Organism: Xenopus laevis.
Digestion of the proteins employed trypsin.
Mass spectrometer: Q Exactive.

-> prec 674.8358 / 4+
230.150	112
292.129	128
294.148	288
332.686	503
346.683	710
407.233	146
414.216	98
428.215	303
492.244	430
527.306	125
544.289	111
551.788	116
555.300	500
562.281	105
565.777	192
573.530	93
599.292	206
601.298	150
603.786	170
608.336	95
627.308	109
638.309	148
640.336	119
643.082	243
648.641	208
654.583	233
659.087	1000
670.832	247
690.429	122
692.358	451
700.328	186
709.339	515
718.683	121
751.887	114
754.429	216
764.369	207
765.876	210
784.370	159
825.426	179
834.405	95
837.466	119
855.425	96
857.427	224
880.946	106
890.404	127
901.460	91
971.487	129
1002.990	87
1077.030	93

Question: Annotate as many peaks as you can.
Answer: y2 294.148, y3 407.233, y4 544.289, y6 754.429, y7 901.460, y10++ 640.336, y14++ 857.427, y16++ 1002.990, b5 555.300, b6 692.358, b6++ 346.683, b7 855.425, b7++ 428.215, b8++ 492.244, b9++ 565.777, b10++ 601.298, b12++ 709.339, b13++ 765.876, b14++ 834.405, b15+++ 599.292, b18++ 1077.030, y2-CH4SO 230.150, y6-CH4SO 690.429, y7-CH4SO 837.466, y10-CH4SO++ 608.336, y14-CH4SO++ 825.426, b12-H2O++ 700.328, a5 527.306, YQ internal 292.129, LHY internal 414.216

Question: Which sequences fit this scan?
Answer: NRGNLHYQFASELHQM[Oxidation]PIHLM[Oxidation]K
Match confidence: very strong

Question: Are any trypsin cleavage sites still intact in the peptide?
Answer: The number of missed sites is 1: after R2.

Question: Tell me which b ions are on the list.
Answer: b5, b6, b7, b8, b9, b10, b12, b13, b14, b15 and b18.

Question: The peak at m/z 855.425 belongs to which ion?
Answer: That's b7 at m/z 855.425, in other words the first 7 residues (NRGNLHY), charge 1+.

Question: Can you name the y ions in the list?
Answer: y2, y3, y4, y6, y7, y10, y14 and y16.